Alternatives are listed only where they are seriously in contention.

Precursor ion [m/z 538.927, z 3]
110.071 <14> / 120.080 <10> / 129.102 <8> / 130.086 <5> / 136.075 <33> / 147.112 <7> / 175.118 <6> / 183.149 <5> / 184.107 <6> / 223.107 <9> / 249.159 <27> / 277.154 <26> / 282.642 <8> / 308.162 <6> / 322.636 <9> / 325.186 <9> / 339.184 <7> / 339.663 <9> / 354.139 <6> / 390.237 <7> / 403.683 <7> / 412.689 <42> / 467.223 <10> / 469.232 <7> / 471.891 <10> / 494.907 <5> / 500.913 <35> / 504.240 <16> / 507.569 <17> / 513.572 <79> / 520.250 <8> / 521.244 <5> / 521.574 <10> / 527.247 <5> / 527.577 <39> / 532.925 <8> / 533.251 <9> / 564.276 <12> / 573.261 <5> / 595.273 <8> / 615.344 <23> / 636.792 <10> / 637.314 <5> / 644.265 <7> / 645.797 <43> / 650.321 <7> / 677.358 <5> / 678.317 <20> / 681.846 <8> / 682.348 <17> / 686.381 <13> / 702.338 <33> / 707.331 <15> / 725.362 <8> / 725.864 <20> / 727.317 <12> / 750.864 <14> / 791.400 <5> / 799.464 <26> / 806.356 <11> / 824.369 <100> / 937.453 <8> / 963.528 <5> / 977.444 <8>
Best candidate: NPITDHLPSQC(+125.05)HK - confident
PTMs: N-ethylmaleimide on C11 | Monoisotopic mass: 1613.7620 Da | Intensity explained: 49% | Stretches of unproven order: D5-H6, S9-H12
Peak annotations: y(1) (147.112), y(5) (727.317), y(6) (824.369), y(6)++ (412.689), y(7) (937.453), y(7)++ (469.232), y(9)++ (595.273), y(10)++ (645.797), y(11)++ (702.338), y(12)++ (750.864), y(12)+++ (500.913), b(3) (325.186), b(6) (678.317), b(6)++ (339.663), b(7) (791.400), y(1)-H2O (129.102), y(1)-NH3 (130.086), y(6)-H2O (806.356), y(6)-H2O++ (403.683), y(10)-H2O++ (636.792), b(3)-NH3 (308.162), a(2) (184.107), a(6) (650.321), precursor-H2O+++ (532.925), precursor-NH3+++ (533.251), int(TDH) (354.139), int(ITDH) (467.223), int(PITDH) (564.276), int(PITDHL) (677.358), imm H (110.071)

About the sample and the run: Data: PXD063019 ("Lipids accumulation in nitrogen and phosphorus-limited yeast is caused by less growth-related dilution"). Species listed for the study: Yarrowia lipolytica and Rhodotorula toruloides. Experimental condition: strain: IFO0880; material: cells; method: label-free data-dependent acquisition, Orbitrap Fusion Lumos. The peptides come from proteins digested with trypsin. Fragmentation used: HCD.